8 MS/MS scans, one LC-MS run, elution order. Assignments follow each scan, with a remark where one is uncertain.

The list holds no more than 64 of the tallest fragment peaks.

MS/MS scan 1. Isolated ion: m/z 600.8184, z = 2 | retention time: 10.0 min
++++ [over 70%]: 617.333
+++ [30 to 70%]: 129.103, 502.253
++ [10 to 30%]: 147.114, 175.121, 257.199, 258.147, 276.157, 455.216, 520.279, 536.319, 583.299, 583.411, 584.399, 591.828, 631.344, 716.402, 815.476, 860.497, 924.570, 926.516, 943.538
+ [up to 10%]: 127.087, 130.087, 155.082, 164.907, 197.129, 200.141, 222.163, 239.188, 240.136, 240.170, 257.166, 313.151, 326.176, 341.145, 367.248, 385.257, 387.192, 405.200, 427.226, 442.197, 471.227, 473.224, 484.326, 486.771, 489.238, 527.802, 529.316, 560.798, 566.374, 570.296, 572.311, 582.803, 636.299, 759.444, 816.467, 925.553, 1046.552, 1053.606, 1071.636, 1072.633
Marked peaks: y1 (175.121); y5 (631.344); y6 (759.444); y7 (860.497); y9 (1046.552); y10 2+ (572.311); b2 (155.082); b4 (341.145); b5 (442.197); b6 (570.296); a2 (127.087); a4 (313.151)
Interpretation: GPGETKLEVDR (fairly confident)
Modified residues: none | Error: +6.4 ppm
Another precursor seems to contribute: KKQVVPPFEK [z=2] - y1 (147.114); b2 (257.199); y2 (276.157); b3 (385.257); b4 (484.326); y4 (520.279); y5 (617.333); y6 (716.402); y7 (815.476); b8 (924.570); y8 (943.538); y9 (1071.636)

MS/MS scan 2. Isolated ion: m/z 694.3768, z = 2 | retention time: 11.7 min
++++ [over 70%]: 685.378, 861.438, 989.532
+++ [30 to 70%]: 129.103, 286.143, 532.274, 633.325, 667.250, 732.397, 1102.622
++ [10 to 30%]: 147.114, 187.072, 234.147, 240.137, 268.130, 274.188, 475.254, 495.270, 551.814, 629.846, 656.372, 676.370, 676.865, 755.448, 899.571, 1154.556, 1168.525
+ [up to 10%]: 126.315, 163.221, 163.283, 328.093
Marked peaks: y1 (147.114); y2 (234.147); y5 (475.254); y6 (532.274); y7 (633.325); y8 (732.397); y9 (861.438); y10 (989.532); y10 2+ (495.270); y11 (1102.622); y11 2+ (551.814); b2 (187.072); b3 (286.143); b6 (656.372); y1-H2O (129.103); b3-H2O (268.130); prec-H2O 2+ (685.378)
Interpretation: EGVIKEVTGPSGSK (confident)
Modified residues: none | Error: +2.6 ppm

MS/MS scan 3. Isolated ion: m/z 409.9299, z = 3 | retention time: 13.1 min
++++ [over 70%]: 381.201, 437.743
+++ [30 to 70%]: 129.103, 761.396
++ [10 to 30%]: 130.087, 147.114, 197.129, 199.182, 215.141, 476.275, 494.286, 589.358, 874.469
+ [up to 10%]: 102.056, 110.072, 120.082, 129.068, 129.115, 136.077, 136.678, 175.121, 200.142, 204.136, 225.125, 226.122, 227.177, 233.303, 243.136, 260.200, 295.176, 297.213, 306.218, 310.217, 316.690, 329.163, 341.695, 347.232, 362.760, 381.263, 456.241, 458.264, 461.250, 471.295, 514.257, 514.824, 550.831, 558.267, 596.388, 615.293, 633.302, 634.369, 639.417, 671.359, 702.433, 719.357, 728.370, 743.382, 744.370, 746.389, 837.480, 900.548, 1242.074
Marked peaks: y1 (147.114); y2 (260.200); y3 (347.232); y4 (476.275); y5 (589.358); y6 (702.433); y8 (900.548); y9 2+ (514.824); b2 (200.142); b6 (639.417); y1-H2O (129.103); y1-NH3 (130.087); y4-H2O (458.264); imm(E) (102.056)
Interpretation: AKKPTLIESLK (confident)
Modified residues: none | Error: +6.5 ppm

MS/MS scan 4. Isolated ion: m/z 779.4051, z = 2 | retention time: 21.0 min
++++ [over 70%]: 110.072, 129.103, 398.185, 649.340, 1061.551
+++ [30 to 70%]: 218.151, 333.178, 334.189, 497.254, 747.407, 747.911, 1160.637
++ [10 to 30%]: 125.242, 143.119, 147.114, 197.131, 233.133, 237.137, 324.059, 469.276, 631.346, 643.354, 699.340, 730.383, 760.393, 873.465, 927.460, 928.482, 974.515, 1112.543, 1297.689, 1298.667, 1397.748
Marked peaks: y1 (147.114); y2 (218.151); y3 (333.178); y6 (631.346); y7 (760.393); y8 (873.465); y9 (974.515); y10 (1061.551); y11 (1160.637); y12 (1297.689); y12 2+ (649.340); b3 (398.185); b4 (497.254); b8 (927.460); b10 (1112.543); y1-H2O (129.103); b2-CH4SO (197.131); b3-CH4SO (334.189); a2 (233.133); prec-CH4SO 2+ (747.407); int. HV (237.137); imm(H) (110.072); prec-CH4SO 2+ isotope (747.911)
Interpretation: M[Oxidation]LHVSTIEGQLDAK (confident)
Modified residues: oxidation on M1 | Error: +5.6 ppm

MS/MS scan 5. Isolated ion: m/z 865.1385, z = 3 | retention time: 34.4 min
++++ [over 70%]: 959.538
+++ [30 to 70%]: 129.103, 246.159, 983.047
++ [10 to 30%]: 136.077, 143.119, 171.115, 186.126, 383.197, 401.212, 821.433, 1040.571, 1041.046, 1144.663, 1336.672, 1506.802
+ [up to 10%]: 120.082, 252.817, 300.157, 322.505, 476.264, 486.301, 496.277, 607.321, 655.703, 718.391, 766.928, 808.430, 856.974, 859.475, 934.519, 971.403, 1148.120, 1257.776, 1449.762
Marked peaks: y2 (246.159); y5 (607.321); y9 (959.538); y11 (1144.663); y18 2+ (934.519); y19 2+ (983.047); y20 2+ (1040.571); b2 (171.115); b3 (300.157); b4 (401.212); b13 (1336.672); b14 (1449.762); b15 (1506.802); y17-H2O 2+ (856.974); b4-H2O (383.197); b5-H2O (496.277); a2 (143.119); prec-NH3 3+ (859.475); int. GK (186.126); int. PHAAV (476.264); imm(F) (120.082)
Interpretation: GLETIDPHAAVTMLGKPGVVFVDAR (fairly confident)
Modified residues: none | Error: +7.8 ppm

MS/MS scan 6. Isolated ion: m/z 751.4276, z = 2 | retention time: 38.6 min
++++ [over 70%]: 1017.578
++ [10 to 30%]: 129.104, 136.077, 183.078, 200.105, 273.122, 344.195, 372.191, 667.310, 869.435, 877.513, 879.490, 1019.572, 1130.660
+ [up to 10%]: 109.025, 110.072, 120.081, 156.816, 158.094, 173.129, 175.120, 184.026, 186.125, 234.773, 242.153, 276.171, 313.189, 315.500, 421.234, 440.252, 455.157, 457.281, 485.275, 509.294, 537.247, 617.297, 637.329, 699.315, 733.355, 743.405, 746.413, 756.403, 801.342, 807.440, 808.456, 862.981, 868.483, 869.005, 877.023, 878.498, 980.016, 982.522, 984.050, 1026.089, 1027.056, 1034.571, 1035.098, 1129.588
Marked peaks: y1 (175.120); y5 (637.329); y7 (807.440); y9 (1017.578); y9 2+ (509.294); y10 (1130.660); b3 (273.122); b4 (372.191); b5 (485.275); y1-NH3 (158.094); a4 (344.195); a5 (457.281); imm(Y) (136.077)
Interpretation: ASNVLPIAVYDALR (fairly confident)
Modified residues: none | Error: +7.1 ppm

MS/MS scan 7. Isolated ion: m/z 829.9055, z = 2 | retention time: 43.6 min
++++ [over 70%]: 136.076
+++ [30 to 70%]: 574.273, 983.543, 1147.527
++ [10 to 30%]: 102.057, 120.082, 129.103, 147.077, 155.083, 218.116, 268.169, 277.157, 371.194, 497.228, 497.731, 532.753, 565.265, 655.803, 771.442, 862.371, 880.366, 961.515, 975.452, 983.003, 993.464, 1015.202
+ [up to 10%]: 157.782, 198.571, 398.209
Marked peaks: y2 (147.077); y3 (218.116); b8 (880.366); b9 (993.464); b4-H2O (398.209); b8-H2O (862.371); b9-H2O (975.452); b11-H2O (1147.527); int. DAIA (371.194); imm(Y) (136.076)
Interpretation: QTSVYDDAIATYLAGA (fairly confident)
Modified residues: none | Error: +7.8 ppm

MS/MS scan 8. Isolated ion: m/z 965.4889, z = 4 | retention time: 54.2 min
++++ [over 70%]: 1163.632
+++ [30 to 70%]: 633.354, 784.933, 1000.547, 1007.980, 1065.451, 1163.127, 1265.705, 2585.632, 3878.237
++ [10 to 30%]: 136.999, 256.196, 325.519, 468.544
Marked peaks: y11 (1265.705); y11 2+ (633.354); y17 2+ (1000.547); y20 2+ (1163.127); b8 (1065.451); y20 2+ isotope (1163.632)
Interpretation: FPYEYMYALLDQPDIAQFFQIPKEHSWVLAAK (tentative)

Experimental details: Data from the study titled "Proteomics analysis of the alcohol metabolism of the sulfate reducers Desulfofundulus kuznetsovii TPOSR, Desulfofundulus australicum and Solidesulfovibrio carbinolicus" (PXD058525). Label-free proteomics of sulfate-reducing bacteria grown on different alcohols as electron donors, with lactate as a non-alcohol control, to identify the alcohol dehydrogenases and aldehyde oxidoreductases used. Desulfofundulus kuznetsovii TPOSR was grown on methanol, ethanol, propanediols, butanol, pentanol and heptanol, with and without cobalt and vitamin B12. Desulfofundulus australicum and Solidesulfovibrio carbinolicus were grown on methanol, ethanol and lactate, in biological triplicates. Sample details: material: cells; genotype: wild type; treatment: electron donor: ethanol; dose: 20 mM; medium: sulfate basal medium with cobalt and vitamin B12; time: mid-exponential phase. Peptides were produced with trypsin as the protease. The fragmentation method was HCD, and the measurements were made on Orbitrap Exploris 480.